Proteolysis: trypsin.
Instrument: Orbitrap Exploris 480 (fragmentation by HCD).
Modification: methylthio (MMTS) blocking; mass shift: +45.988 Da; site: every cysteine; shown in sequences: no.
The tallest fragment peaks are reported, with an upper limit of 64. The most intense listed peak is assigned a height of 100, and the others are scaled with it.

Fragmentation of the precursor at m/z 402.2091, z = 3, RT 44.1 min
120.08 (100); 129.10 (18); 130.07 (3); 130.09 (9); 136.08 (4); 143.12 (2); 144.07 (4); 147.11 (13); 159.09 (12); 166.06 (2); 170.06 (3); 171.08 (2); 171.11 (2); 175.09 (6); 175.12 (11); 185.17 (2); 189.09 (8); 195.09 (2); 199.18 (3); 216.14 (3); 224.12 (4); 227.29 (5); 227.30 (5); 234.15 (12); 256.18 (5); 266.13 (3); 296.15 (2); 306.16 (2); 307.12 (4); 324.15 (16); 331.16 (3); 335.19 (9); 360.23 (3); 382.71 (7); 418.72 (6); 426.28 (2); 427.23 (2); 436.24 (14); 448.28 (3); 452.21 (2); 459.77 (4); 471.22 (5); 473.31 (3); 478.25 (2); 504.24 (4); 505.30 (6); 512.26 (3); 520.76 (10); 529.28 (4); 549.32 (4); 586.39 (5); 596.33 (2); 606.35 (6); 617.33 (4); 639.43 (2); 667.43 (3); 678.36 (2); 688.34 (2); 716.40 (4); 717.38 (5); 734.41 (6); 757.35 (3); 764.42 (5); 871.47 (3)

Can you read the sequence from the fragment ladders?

Precursor m/z 402.2091, charge 3+, neutral mass 1203.605 Da.

y-ion ladder, read starting at the C-terminus, from H2O plus a proton (19.018):
y1 147.11: +128.09 = K
y2 234.15: +87.04 = S
y3 335.19: +101.04 = T
y4 448.28: +113.09 = L/I
y5 505.30: +57.02 = G
y6 606.35: +101.05 = T
y7 734.41: +128.06 = Q
y8 871.47: +137.06 = H
Remainder from the last y ion to MH+: 333.14 = a gap that fits F + W (order open)

b ladder as read from the N-terminus, with a proton (1.007) as the base:
b? 471.22: +470.21 = residues not identified by this step
b? 757.35: +286.13 = residues not identified by this step

What the steps support is [gap 333.14]HQTGLTSK; they leave the rest open. Any L could be I.

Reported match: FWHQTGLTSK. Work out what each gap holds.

FW weighs 333.148, for the gap of 333.14.
Its calculated mass is 1203.604 Da, and the precursor gives 1203.605.

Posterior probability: 99%
Annotation: {"120.08": "Imm-F", "129.10": "y1-H2O", "130.09": "y1-NH3", "143.12": "int GL-CO", "147.11": "y1", "171.08": "int TS-H2O", "171.11": "int GL", "189.09": "int TS", "216.14": "y2-H2O", "234.15": "y2", "266.13": "int HQ", "296.15": "int WH-CO", "306.16": "a2", "324.15": "int WH", "335.19": "y3", "427.23": "y8-H2O++", "436.24": "y8++", "448.28": "y4", "452.21": "int WHQ", "471.22": "b3", "505.30": "y5", "520.76": "y9-NH3++", "529.28": "y9++", "606.35": "y6", "716.40": "y7-H2O", "717.38": "y7-NH3", "734.41": "y7", "757.35": "b6", "871.47": "y8"}